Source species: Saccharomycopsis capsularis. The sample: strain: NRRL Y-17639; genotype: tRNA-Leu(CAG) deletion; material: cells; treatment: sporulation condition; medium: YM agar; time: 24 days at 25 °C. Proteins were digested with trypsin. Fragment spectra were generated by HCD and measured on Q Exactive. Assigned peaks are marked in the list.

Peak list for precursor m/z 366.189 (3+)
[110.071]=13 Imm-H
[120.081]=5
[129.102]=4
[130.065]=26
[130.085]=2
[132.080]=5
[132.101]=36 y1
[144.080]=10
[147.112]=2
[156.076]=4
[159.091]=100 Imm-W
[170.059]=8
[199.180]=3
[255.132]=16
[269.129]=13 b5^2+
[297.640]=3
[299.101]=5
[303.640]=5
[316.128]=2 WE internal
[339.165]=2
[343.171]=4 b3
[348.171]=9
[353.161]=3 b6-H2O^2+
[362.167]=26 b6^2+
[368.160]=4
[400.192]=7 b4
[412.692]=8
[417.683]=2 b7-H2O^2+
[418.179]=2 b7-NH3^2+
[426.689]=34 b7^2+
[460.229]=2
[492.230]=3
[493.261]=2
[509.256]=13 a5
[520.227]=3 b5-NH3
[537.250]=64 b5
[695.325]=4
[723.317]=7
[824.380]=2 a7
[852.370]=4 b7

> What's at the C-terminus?
L/I (leucine or isoleucine).

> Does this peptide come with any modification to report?
No.

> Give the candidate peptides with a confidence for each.
RGEGHWEIL, 0.99

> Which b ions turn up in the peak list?
b3, b4, b5, b6 and b7.

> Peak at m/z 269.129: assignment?
For m/z 269.129, the assignment is b5^2+: the first 5 residues (RGEGH), charge 2+.

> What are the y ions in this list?
y1.

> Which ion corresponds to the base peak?
That's Imm-W at m/z 159.091, in other words the immonium ion of tryptophan.